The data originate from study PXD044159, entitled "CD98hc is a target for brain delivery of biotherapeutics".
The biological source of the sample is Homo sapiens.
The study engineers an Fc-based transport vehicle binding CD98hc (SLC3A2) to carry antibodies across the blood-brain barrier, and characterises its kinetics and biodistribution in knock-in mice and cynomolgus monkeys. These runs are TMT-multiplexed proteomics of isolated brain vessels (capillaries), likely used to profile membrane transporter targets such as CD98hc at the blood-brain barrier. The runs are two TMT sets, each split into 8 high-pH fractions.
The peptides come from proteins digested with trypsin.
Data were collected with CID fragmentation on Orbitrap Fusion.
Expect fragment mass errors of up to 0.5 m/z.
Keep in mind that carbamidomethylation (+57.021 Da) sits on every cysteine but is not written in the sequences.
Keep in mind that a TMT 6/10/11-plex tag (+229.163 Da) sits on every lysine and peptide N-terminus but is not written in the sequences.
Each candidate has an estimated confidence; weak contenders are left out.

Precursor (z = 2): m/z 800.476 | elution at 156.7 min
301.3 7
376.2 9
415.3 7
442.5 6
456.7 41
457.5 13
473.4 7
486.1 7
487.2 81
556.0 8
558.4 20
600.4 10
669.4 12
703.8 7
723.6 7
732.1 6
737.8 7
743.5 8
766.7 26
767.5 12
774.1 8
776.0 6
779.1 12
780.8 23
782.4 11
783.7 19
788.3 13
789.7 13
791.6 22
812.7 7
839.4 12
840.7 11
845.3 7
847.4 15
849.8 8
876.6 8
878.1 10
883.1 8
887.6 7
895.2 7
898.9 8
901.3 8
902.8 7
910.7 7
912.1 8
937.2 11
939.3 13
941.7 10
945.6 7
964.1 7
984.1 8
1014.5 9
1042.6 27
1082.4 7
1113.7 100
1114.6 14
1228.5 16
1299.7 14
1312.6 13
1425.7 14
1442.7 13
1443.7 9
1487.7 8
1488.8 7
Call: AADAPFVINAIIR
Estimated confidence: confident, 99%
PTMs: only the fixed ones
Elemental formula: C71[13C]4H123N18[15N]O19
Theoretical neutral mass: 1598.9347 Da
Explained intensity: 41%
Bond coverage: 9 of 12
Protein: Transmembrane protein 231 (TMEM231, Q9H6L2)
Residues: 238-250
Observed mass: 1598.937 Da
Order not shown by the fragments: F6-V7, N9-I11
Fragment assignments: y8 945.6, y8^2 473.4, y9 1042.6, y10 1113.7, y11 1228.5, y12 1299.7, b1 301.3, b3 487.2, b4 558.4, b7 901.3, b8 1014.5, b11 1312.6, b12 1425.7, p-H2O^2 791.6, y10+i 1114.6